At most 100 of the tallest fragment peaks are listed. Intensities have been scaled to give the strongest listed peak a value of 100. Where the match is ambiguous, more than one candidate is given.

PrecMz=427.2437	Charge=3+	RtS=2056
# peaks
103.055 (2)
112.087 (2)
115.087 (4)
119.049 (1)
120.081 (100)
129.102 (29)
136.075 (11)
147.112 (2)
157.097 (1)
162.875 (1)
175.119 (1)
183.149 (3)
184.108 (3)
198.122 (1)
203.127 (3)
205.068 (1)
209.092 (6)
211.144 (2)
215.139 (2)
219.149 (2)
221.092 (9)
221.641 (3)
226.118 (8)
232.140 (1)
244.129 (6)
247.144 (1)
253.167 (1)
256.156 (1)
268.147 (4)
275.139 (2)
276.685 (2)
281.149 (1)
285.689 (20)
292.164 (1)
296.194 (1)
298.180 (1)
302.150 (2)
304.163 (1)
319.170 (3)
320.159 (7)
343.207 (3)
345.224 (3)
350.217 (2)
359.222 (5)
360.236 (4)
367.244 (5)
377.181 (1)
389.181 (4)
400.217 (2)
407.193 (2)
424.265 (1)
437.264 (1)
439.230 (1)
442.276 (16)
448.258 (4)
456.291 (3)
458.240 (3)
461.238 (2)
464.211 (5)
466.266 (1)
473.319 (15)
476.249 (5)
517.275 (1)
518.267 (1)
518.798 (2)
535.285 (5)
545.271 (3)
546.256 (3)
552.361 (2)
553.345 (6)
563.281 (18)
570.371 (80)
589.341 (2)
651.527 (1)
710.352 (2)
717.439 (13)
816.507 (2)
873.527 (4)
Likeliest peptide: DKYGVFPLRGK
Probability: 0.99
Molecular formula: C60H94N16O15; Precursor error: +0.6 ppm; Matched intensity: 80%; Backbone bonds with an ion: 8 of 10; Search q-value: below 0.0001; Organism: Homo sapiens; Measured neutral mass: 1278.709 Da; Order not fixed by the main ion series: D1-K2, R9-G10
Fragment matches:
147.112: y1
360.236: y3
473.319: y4
570.371: y5
285.689: y5++
717.439: y6
359.222: y6++
816.507: y7
873.527: y8
437.264: y8++
518.798: y9++
244.129: b2
407.193: b3
464.211: b4
563.281: b5
710.352: b6
129.102: y1-H2O
343.207: y3-NH3
456.291: y4-NH3
553.345: y5-NH3
226.118: b2-H2O
389.181: b3-H2O
545.271: b5-H2O
546.256: b5-NH3
535.285: a5
157.097: int. GV
183.149: int. PL-CO
211.144: int. PL
219.149: int. VF-CO
221.092: int. YG
247.144: int. VF
292.164: int. KY
304.163: int. GVF
320.159: int. YGV
367.244: int. PLR
424.265: int. PLRG
112.087: R-NH3 immonium
120.081: F immonium
136.075: Y immonium

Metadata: Sample species: Homo sapiens. enzyme=trypsin. Mass spectrometer: Orbitrap Exploris 240. Fragmentation method: HCD.